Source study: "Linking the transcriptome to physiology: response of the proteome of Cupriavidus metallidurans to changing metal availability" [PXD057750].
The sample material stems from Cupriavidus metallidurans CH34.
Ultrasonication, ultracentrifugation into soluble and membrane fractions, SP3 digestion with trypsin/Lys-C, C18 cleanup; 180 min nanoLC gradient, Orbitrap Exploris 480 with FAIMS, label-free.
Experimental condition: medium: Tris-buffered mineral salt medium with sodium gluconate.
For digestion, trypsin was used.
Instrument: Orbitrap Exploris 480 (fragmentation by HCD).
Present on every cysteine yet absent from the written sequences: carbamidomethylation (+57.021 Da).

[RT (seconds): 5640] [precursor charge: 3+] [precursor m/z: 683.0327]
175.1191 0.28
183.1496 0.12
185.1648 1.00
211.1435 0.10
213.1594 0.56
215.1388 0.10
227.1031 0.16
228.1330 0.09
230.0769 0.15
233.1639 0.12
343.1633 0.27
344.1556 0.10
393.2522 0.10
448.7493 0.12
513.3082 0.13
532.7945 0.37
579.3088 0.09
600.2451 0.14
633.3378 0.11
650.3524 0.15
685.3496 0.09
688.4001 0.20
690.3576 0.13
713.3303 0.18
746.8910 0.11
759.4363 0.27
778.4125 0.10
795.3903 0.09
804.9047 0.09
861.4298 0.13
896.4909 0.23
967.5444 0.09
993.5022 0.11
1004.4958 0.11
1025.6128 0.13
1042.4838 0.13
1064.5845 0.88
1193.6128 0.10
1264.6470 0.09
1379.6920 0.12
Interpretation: LVINDLDAEPAHATVEALR, 0.99
Modified residues: none | Chemical formula: C89H147N25O30 | Precursor error: +0.8 ppm | Intensity explained: 71% | Cleavages seen: 12 of 18 | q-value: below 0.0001 | Source protein: 3-oxoacyl-(Acyl-carrier-protein) reductase (fabG, Q1LD86)
Labelled peaks: 175.1191 -> y1, 688.4001 -> y6, 759.4363 -> y7, 896.4909 -> y8, 448.7493 -> y8++, 967.5444 -> y9, 1064.5845 -> y10, 532.7945 -> y10++, 1193.6128 -> y11, 1264.6470 -> y12, 1379.6920 -> y13, 690.3576 -> y13++, 746.8910 -> y14++, 861.4298 -> y16++, 213.1594 -> b2, 795.3903 -> y15-H2O++, 185.1648 -> a2, 227.1031 -> internal EP, 228.1330 -> internal IN, 230.0769 -> internal ND, 343.1633 -> internal IND